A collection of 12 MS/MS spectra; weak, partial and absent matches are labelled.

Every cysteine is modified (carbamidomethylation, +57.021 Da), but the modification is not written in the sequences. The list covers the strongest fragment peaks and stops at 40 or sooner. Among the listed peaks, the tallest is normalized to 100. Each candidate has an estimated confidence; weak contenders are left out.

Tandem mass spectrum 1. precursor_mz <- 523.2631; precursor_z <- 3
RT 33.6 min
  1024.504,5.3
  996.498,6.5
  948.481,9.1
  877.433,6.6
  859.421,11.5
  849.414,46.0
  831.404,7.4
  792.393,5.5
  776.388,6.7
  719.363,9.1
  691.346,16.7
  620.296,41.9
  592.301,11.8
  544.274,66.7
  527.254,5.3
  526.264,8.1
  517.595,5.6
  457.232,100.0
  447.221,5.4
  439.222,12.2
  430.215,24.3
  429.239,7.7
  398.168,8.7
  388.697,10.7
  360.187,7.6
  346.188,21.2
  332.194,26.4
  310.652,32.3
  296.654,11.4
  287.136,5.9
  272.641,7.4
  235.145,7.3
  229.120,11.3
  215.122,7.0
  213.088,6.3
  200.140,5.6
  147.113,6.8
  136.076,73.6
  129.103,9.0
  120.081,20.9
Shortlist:
- RYHYVGTFPDGQK 0.99
Elemental formula: C72H102N20O20
Calculated monoisotopic mass: 1566.7579 Da
Matched intensity: 89%
Marked peaks:
147.113	y1 +K
332.194	y3 +GQ
447.221	y4 +D
544.274	y5 +P
272.641	y5++
691.346	y6 +F
792.393	y7 +T
849.414	y8 +G
948.481	y9 +V
457.232	b3 +RYH
229.120	b3++
620.296	b4 +Y
310.652	b4++
719.363	b5 +V
360.187	b5++
776.388	b6 +G
388.697	b6++
877.433	b7 +T
439.222	b7++
1024.504	b8 +F
129.103	y1-H2O
526.264	y5-H2O
831.404	y8-H2O
859.421	b7-H2O
430.215	b7-H2O++
429.239	a3
592.301	a4
213.088	PD internal
398.168	PDGQ internal
120.081	immonium F
136.076	immonium Y

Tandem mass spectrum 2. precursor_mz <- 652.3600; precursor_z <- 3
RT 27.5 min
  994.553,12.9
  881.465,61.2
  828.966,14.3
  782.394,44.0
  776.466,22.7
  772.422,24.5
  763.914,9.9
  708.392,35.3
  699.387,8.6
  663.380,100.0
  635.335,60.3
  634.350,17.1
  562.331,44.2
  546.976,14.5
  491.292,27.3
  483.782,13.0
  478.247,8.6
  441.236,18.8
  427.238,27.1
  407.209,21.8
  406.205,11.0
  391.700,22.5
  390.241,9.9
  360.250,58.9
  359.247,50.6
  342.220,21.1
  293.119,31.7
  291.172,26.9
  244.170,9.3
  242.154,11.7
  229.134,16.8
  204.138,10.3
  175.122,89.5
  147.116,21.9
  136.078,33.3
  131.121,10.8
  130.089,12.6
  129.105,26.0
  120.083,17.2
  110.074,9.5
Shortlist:
- (ac)-AGKLQDRGPDVLTATVSGK 0.90
Elemental formula: C83H143N25O29
Calculated monoisotopic mass: 1954.0484 Da
Matched intensity: 36%
Marked peaks:
147.116	y1 +K
204.138	y2 +G
291.172	y3 +S
390.241	y4 +V
491.292	y5 +T
562.331	y6 +A
663.380	y7 +T
776.466	y8 +L
708.392	y14++
772.422	y15++ +Q
828.966	y16++ +L
129.105	y1-H2O
130.089	y1-NH3
699.387	y14-H2O++
763.914	y15-NH3++

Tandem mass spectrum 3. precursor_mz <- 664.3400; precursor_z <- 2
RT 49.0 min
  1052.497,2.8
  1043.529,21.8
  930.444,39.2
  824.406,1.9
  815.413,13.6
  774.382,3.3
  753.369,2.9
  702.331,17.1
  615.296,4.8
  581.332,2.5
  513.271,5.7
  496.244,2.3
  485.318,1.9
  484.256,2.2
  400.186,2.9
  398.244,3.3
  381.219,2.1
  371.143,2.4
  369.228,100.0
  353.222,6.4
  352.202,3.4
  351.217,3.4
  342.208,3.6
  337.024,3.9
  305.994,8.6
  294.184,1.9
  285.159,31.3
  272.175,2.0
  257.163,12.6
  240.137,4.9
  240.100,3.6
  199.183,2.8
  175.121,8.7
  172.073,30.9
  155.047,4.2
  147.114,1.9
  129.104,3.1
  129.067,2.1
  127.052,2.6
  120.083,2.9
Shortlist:
- GNIIDLSMDPPR 0.99
Elemental formula: C56H94N16O19S
Calculated monoisotopic mass: 1326.6602 Da
Matched intensity: 83%
Marked peaks:
175.121	y1 +R
272.175	y2 +P
369.228	y3 +P
484.256	y4 +D
615.296	y5 +M
702.331	y6 +S
815.413	y7 +L
930.444	y8 +D
1043.529	y9 +I
172.073	b2 +GN
285.159	b3 +I
398.244	b4 +I
513.271	b5 +D
351.217	y3-H2O
352.202	y3-NH3
155.047	b2-NH3
381.219	b4-NH3
496.244	b5-NH3
257.163	a3
342.208	IID internal

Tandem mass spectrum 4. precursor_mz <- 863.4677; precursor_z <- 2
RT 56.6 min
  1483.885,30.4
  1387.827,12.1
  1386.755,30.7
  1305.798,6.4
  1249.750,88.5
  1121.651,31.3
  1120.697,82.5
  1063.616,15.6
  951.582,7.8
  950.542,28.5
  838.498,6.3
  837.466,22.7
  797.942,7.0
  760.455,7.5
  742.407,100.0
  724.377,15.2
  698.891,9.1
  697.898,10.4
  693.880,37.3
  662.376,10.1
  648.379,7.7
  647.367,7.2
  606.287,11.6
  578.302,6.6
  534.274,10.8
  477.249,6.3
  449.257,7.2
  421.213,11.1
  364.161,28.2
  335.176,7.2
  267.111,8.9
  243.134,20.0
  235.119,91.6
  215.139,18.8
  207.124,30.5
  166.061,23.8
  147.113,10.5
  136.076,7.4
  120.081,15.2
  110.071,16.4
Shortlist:
- LEPHEGLLLRFPYAA 0.99
Elemental formula: C82H124N20O21
Calculated monoisotopic mass: 1724.9250 Da
Matched intensity: 42%
Marked peaks:
421.213	y4
724.377	y6 +RF
837.466	y7 +L
950.542	y8 +L
1063.616	y9 +L
1386.755	y12 +HEG
693.880	y12++
742.407	y13++ +P
243.134	b2 +LE
477.249	b4 +PH
606.287	b5 +E
215.139	a2
364.161	EPH internal
110.071	immonium H
120.081	immonium F
136.076	immonium Y

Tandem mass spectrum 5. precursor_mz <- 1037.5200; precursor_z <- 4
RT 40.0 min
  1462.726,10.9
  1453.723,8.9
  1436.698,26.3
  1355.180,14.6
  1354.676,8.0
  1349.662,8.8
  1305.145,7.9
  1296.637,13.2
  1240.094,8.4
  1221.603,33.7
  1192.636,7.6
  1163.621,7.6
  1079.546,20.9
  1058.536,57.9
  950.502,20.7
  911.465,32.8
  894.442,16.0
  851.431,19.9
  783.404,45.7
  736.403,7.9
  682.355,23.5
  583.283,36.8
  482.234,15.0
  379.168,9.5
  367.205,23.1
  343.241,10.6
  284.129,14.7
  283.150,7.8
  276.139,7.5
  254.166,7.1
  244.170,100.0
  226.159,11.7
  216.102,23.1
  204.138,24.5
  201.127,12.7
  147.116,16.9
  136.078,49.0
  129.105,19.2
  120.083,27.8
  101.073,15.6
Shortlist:
- LTICSLEGALVRRQAKEPCVESLVSQYFQTVTDYGK with an M+1 precursor 0.75
- LTICSLEGALVRRQ(deam)AKEPCVESLVSQYFQTVTDYGK 0.15
Marked peaks under the best match:
147.116	y1 +K
204.138	y2 +G
367.205	y3 +Y
482.234	y4 +D
583.283	y5 +T
682.355	y6 +V
783.404	y7 +T
911.465	y8 +Q
1058.536	y9 +F
1221.603	y10 +Y
1349.662	y11 +Q
1436.698	y12 +S
129.105	y1-H2O
894.442	y8-NH3
201.127	SL internal
216.102	SQ internal
276.139	FQ internal
379.168	SQY internal
101.073	immonium Q
120.083	immonium F
136.078	immonium Y

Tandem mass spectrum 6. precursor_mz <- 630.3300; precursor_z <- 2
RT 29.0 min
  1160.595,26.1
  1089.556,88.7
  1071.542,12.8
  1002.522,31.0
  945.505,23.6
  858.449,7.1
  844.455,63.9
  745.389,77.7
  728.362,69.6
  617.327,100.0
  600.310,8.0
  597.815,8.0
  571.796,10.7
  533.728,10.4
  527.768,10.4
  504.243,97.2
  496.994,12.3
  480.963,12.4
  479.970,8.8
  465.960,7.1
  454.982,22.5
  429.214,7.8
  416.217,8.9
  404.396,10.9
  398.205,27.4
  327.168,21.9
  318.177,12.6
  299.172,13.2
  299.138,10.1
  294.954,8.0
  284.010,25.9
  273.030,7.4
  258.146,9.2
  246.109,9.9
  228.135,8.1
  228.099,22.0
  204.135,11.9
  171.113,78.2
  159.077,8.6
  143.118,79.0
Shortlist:
- VASGTVQLGENGK 0.90
Elemental formula: C52H90N16O20
Calculated monoisotopic mass: 1258.6517 Da
Matched intensity: 82%
Marked peaks:
204.135	y2 +GK
318.177	y3 +N
504.243	y5 +GE
617.327	y6 +L
745.389	y7 +Q
844.455	y8 +V
945.505	y9 +T
1002.522	y10 +G
1089.556	y11 +S
1160.595	y12 +A
171.113	b2 +VA
258.146	b3 +S
416.217	b5 +GT
429.214	y4-H2O
728.362	y7-NH3
1071.542	y11-H2O
571.796	y12-H2O++
398.205	b5-H2O
143.118	a2
159.077	AS internal
228.099	SGT-H2O internal
228.135	VQ internal
246.109	SGT internal
299.172	QLG internal

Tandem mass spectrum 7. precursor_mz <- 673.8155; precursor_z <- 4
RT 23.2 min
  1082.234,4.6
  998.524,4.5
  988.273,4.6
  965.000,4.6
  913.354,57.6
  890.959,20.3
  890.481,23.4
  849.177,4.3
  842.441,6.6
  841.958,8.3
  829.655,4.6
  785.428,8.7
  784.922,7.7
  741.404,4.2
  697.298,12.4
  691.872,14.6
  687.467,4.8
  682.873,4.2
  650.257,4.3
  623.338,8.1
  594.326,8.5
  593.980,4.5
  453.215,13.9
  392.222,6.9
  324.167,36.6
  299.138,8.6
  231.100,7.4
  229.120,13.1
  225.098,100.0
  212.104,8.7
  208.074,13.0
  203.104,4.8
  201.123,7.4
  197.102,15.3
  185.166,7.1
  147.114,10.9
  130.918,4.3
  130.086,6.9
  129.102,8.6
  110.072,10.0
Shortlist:
- SHVEEDTDPNSVHSIPRSSPEGSTK 0.90
Elemental formula: C110H174N34O45
Calculated monoisotopic mass: 2691.2372 Da
Matched intensity: 66%
Marked peaks:
147.114	y1 +K
392.222	y4 +GST
623.338	y12++
741.404	y14++ +VH
784.922	y15++ +S
593.980	y17+++ +PN
225.098	b2 +SH
324.167	b3 +V
453.215	b4 +E
913.354	b8
129.102	y1-H2O
130.086	y1-NH3
197.102	a2
201.123	SI internal
212.104	PN internal
229.120	VE internal
299.138	PNS internal
110.072	immonium H
785.428	y15++ iso1

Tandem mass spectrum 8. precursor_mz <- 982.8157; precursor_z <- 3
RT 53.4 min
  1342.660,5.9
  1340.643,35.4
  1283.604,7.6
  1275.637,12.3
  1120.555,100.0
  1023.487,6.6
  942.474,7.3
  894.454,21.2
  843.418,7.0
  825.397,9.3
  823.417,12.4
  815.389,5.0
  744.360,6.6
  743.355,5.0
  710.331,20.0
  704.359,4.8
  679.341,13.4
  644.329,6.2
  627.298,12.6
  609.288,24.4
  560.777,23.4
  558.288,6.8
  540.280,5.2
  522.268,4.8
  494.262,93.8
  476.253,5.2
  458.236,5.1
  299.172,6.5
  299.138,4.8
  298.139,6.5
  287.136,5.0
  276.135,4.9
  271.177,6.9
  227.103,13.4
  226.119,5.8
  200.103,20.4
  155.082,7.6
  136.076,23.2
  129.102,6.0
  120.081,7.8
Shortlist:
- GAAVSTAGEVVFQTGMVGYPEALTDPSYK with an M+1 precursor 0.90
Elemental formula: C131H201N31O44S
Calculated monoisotopic mass: 2944.4164 Da
Matched intensity: 86%
Marked peaks:
494.262	y4
609.288	y5 +D
710.331	y6 +T
823.417	y7 +L
894.454	y8 +A
1023.487	y9 +E
1120.555	y10 +P
560.777	y10++
1283.604	y11 +Y
1340.643	y12 +G
200.103	b3 +GAA
299.172	b4 +V
558.288	b7 +STA
744.360	b9 +GE
843.418	b10 +V
942.474	b11 +V
129.102	y1-H2O
476.253	y4-H2O
540.280	b7-H2O
825.397	b10-H2O
271.177	a4
227.103	PE internal
276.135	FQ internal
287.136	QTG internal
298.139	PEA internal
627.298	PEALTD internal
120.081	immonium F
136.076	immonium Y

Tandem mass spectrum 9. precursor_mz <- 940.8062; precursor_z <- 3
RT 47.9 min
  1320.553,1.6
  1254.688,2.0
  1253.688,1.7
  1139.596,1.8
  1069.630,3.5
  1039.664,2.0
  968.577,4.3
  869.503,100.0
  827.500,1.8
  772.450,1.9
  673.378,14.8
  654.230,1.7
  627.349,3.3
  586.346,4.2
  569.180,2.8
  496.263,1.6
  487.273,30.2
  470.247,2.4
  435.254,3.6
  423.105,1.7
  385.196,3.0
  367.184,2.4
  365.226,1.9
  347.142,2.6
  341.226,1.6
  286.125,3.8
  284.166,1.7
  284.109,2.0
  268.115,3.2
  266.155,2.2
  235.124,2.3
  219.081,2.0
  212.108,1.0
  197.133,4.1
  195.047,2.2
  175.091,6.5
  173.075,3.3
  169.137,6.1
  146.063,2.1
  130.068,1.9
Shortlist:
- (ac)-CAWQTSNNTLHPLWTVPVSVPGGTR 0.60
Marked peaks:
435.254	y9++

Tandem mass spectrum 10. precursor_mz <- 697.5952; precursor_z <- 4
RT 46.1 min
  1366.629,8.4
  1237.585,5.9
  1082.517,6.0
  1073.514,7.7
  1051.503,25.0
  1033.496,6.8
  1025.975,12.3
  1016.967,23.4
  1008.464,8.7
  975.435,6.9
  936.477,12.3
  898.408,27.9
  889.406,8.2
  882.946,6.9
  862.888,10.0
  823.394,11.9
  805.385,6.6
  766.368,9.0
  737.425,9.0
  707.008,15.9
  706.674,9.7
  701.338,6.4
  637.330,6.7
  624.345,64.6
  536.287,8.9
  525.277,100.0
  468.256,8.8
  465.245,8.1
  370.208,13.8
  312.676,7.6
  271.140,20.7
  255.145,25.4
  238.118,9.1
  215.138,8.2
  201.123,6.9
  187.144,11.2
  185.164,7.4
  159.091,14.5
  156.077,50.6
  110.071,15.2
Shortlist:
- EVVHATEGLDWEDKDAPGTLVGNVVH 0.99
Elemental formula: C122H187N33O42
Calculated monoisotopic mass: 2786.3511 Da
Matched intensity: 88%
Marked peaks:
156.077	y1 +H
255.145	y2 +V
468.256	y4 +NV
525.277	y5 +G
624.345	y6 +V
312.676	y6++
737.425	y7 +L
465.245	b4
536.287	b5 +A
637.330	b6 +T
766.368	b7 +E
823.394	b8 +G
936.477	b9 +L
1051.503	b10 +D
1237.585	b11 +W
1366.629	b12 +E
862.888	b15++ +DKD
898.408	b16++ +A
1025.975	b19++ +PGT
1082.517	b20++ +L
1033.496	b10-H2O
889.406	b16-H2O++
1016.967	b19-H2O++
1073.514	b20-H2O++
201.123	a2
187.144	TL-CO internal
215.138	TL internal
271.140	VGN internal
370.208	VGNV internal
110.071	immonium H
159.091	immonium W

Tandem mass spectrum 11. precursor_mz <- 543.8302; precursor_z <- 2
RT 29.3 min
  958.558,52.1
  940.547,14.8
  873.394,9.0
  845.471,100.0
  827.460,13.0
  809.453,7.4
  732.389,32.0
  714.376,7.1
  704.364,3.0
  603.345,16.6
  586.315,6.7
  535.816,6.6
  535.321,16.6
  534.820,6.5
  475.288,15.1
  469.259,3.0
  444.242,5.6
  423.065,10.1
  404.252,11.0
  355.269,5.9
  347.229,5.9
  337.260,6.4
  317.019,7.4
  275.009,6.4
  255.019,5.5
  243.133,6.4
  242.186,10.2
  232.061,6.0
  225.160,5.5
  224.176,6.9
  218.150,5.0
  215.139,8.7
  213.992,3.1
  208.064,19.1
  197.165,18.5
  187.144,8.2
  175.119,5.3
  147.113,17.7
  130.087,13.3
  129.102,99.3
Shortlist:
- KLLEQAGSLK 0.99
Elemental formula: C48H87N13O15
Calculated monoisotopic mass: 1085.6445 Da
Matched intensity: 80%
Marked peaks:
147.113	y1 +K
347.229	y3 +SL
404.252	y4 +G
475.288	y5 +A
603.345	y6 +Q
732.389	y7 +E
845.471	y8 +L
958.558	y9 +L
242.186	b2 +KL
355.269	b3 +L
827.460	b8
940.547	b9 +L
129.102	y1-H2O
130.087	y1-NH3
586.315	y6-NH3
714.376	y7-H2O
224.176	b2-H2O
225.160	b2-NH3
337.260	b3-H2O
809.453	b8-H2O
534.820	prec-H2O++
535.321	prec-NH3++
215.139	LE-CO internal
243.133	LE internal

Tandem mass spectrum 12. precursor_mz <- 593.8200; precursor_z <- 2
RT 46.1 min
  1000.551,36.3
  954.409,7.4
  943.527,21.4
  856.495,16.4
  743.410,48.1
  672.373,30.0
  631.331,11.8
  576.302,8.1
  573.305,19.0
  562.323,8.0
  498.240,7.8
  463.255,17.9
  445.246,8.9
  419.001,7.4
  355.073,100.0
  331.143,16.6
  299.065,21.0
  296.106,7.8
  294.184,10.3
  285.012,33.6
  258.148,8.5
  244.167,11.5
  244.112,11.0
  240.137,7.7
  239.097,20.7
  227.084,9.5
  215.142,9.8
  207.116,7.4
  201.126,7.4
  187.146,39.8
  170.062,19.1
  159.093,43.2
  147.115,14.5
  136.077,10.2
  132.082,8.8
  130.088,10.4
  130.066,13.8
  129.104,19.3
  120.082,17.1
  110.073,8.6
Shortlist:
- WGSLAVQNSPK 0.99
Elemental formula: C53H83N15O16
Calculated monoisotopic mass: 1185.6142 Da
Matched intensity: 45%
Marked peaks:
147.115	y1 +K
244.167	y2 +P
445.246	y4 +NS
573.305	y5 +Q
672.373	y6 +V
743.410	y7 +A
856.495	y8 +L
943.527	y9 +S
1000.551	y10 +G
244.112	b2 +WG
331.143	b3 +S
129.104	y1-H2O
130.088	y1-NH3
201.126	SL internal
240.137	GSL-H2O internal
258.148	GSL internal
159.093	immonium W

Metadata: Sample: Homo sapiens. Precursor fragmentation: HCD.